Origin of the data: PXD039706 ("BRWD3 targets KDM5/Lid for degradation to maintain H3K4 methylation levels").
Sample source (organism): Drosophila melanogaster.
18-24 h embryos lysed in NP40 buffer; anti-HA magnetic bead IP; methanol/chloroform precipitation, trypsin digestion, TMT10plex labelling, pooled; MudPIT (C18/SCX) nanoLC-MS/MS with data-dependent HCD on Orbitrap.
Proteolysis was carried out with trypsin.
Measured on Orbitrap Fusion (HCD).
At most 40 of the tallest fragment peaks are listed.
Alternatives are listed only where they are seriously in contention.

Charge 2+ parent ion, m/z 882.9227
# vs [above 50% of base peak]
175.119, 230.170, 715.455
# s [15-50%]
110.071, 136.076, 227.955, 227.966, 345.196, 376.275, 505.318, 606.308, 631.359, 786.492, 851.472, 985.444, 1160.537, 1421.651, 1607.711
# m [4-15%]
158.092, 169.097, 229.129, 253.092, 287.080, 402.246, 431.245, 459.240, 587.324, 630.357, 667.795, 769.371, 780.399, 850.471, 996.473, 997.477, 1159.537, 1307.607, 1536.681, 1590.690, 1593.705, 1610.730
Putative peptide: [TMT6plex]-DNFYSEYQGSVAR - very high, 99%
Molecular formula: C75[13C]4H114N19[15N]O26 | Monoisotopic mass: 1763.8318 Da | Precursor error: -0.5 ppm | Explained intensity: 41% | Backbone bonds with an ion: 6 of 12 | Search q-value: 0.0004 | Order not shown by the fragments: S5-E6, Y7-A12
Peak labels: 136.08 [imm. Y], 158.09 [y1-17], 175.12 [y1], 229.13 [y2-17], 230.17 [whole tag], 345.20 [b1], 431.25 [a2], 459.24 [b2], 606.31 [b3], 769.37 [b4], 780.40 [y7], 985.44 [b6], 996.47 [y9], 997.48 [y9 13C], 1159.54 [y10]